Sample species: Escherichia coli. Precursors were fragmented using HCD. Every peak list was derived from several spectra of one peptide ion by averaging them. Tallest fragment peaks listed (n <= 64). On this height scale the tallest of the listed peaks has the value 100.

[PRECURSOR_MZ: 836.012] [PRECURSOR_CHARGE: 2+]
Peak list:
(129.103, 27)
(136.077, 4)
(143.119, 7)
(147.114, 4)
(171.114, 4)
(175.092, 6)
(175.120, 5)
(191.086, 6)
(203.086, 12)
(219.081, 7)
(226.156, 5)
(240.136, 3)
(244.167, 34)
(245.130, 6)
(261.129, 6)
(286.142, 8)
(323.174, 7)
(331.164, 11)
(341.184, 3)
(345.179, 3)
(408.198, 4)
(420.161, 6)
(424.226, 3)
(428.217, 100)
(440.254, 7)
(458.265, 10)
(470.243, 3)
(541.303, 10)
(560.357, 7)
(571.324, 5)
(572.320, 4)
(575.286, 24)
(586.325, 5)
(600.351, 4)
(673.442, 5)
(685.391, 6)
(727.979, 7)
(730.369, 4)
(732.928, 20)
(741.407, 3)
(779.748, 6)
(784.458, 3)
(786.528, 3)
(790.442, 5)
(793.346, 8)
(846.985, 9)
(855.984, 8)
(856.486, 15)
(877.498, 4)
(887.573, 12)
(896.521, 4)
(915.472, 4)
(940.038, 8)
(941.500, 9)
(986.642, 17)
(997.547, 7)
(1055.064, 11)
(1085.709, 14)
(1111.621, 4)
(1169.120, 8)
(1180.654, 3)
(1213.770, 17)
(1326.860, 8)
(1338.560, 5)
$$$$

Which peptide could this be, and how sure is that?
SEKLQVVTLLGSLRK
Match confidence: 99%

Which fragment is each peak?
129.103 [y1-H2O+], 1213.770 [y11+], 986.642 [y9+], 1085.709 [y10+], 887.573 [y8+], 458.265 [b4+], 1326.860 [y12+], 440.254 [b4-H2O+], 560.357 [y5+], 727.979 [y13++], 685.391 [b6+], 673.442 [y6+], 586.325 [b5+], 147.114 [y1+], 784.458 [b7+], 345.179 [b3+], 786.528 [y7+]

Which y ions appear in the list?
y1, y5, y6, y7, y8, y9, y10, y11, y12 and y13.

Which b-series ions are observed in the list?
b3, b4, b5, b6 and b7.